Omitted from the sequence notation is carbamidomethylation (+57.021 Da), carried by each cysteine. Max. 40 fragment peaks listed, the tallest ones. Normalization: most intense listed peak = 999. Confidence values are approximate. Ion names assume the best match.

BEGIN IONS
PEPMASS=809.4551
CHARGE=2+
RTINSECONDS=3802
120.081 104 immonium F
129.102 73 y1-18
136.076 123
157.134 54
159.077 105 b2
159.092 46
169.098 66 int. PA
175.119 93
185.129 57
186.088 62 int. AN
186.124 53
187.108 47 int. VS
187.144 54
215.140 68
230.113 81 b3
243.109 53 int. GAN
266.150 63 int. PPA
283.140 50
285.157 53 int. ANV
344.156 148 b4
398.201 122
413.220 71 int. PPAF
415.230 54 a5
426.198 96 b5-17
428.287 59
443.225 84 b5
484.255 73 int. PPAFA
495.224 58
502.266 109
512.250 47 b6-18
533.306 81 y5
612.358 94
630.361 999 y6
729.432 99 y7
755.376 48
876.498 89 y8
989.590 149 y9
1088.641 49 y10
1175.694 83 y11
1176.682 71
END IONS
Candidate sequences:
1. TGANVSVLFVPPAFAK, 99%
Mods: none
Elemental formula: C77H120N18O20
Precursor error: +1.9 ppm
Bonds covered: 10 of 15
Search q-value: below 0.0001
From protein: Succinate--CoA ligase [ADP-forming] subunit alpha (sucD, A0ABY6IDA1)
Protein positions: 68-83
Protein's organism: Streptomyces peucetius
Measured neutral mass: 1616.896 Da

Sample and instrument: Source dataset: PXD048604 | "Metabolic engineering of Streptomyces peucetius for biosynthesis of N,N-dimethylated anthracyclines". Species: Streptomyces peucetius subsp. caesius. Protein digestion was performed with trypsin. Spectra from Q Exactive HF, fragmentation method HCD.